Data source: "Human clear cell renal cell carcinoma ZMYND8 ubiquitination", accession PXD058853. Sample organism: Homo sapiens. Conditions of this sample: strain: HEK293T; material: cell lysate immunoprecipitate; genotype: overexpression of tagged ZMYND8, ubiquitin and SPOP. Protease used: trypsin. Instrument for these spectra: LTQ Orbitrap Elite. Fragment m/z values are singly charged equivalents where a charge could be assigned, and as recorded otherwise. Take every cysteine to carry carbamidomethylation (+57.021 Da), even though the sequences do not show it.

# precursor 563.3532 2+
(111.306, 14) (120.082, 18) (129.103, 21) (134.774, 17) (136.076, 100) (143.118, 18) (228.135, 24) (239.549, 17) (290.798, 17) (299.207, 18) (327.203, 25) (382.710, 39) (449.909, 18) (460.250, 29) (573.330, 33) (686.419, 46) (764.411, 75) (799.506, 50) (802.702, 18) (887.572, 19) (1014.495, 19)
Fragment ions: 460.250 [y4] | 573.330 [y5 +I] | 686.419 [y6 +I] | 799.506 [y7 +L] | 228.135 [b3 +GLG] | 327.203 [b4 +V] | 143.118 [a2] | 299.207 [a4]
Call: GLGVLIISPTR
Conf.: confident, 99%
Not ruled out: none
Modifications: none
Elemental formula: C51H92N14O14
Theoretical neutral mass: 1124.6917 Da
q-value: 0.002
Taxon: Homo sapiens
Measured neutral mass: 1124.692 Da